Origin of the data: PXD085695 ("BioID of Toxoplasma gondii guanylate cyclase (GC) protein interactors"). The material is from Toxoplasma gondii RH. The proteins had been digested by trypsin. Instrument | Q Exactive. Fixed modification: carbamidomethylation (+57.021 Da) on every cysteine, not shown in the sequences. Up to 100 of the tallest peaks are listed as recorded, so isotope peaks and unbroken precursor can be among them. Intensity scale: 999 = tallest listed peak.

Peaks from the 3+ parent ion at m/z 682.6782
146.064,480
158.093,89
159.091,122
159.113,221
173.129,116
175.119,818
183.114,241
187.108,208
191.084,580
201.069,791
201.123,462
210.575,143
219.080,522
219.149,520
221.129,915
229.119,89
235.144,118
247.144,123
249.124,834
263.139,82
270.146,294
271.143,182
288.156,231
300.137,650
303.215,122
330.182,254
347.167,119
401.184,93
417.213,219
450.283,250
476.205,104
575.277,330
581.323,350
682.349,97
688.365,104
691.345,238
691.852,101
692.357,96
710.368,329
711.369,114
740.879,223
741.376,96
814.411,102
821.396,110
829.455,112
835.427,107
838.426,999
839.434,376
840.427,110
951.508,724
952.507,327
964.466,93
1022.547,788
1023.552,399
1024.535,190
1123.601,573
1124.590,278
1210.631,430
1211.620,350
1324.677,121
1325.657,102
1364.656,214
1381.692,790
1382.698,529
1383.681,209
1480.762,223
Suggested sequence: MSVTFVGNSTAIQEMFKR - firm
Modifications: none; Chemical formula: C89H144N24O27S2; Calculated monoisotopic mass: 2045.0074 Da; Precursor mass error: +2.6 ppm; Explained intensity: 81%; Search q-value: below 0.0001; Precursor neutral mass: 2045.013 Da; Stretches of unproven order: M1-S2, V3-T4
Matched peaks: 158.093 [y1-NH3], 159.113 [int SV-CO], 173.129 [int VT-CO], 175.119 [y1], 183.114 [int VT-H2O], 187.108 [int SV], 191.084 [a2], 201.069 [b2-H2O], 201.123 [int VT], 219.080 [b2], 219.149 [int FV-CO], 221.129 [int TF-CO], 247.144 [int FV], 249.124 [int TF], 270.146 [int SVT-H2O], 271.143 [int VGN], 288.156 [int SVT], 300.137 [b3-H2O], 303.215 [y2], 401.184 [b4-H2O], 450.283 [y3], 581.323 [y4], 691.345 [y12++], 691.852 [y12++ 13C], 692.357 [y12++ 13C2], 710.368 [y5], 711.369 [y5 13C], 740.879 [y13++], 741.376 [y13++ 13C], 814.411 [y14++], 821.396 [y6-NH3], 838.426 [y6], 839.434 [y6 13C], 951.508 [y7], 952.507 [y7 13C], 1022.547 [y8], 1023.552 [y8 13C], 1123.601 [y9], 1210.631 [y10], 1324.677 [y11], 1364.656 [y12-NH3], 1381.692 [y12], 1382.698 [y12 13C], 1480.762 [y13]